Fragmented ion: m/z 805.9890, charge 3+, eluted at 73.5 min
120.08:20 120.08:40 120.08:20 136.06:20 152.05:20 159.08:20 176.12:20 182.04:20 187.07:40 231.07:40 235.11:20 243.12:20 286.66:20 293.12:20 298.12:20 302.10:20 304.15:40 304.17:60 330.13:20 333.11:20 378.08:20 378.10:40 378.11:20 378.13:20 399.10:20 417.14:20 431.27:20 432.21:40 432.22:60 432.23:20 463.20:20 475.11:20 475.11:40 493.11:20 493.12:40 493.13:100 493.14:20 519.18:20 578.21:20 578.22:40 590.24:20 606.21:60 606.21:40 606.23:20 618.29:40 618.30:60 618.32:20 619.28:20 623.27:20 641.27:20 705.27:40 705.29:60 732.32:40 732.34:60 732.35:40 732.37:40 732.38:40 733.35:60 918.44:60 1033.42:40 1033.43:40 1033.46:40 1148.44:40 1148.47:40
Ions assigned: y(2) (304.17) | y(3) (432.22) | y(4) (618.30) | y(5) (732.34) | y(8) (1033.43) | y(9) (1148.47) | b(3) (378.10) | b(4) (493.13) | b(5) (606.21) | b(6) (705.27) | b(4)-H2O (475.11) | a(5) (578.21) | DAD internal (302.10) | DDF internal (378.13) | immonium F (120.08)
Candidates, best first:
- DM(ox)DDLVDADDFDDGENWQER, 0.99
PTMs: oxidation on M2
Calculated mass: 2414.9081 Da
Intensity explained: 32%
Bond coverage: 10 of 19
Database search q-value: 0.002
Precursor neutral mass: 2414.945 Da
Termini: one end was not made by the enzyme

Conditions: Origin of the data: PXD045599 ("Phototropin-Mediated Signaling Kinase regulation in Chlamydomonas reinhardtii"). The sample comes from Chlamydomonas reinhardtii. Digestion enzyme: trypsin. Mass spectrometer: TripleTOF 5600.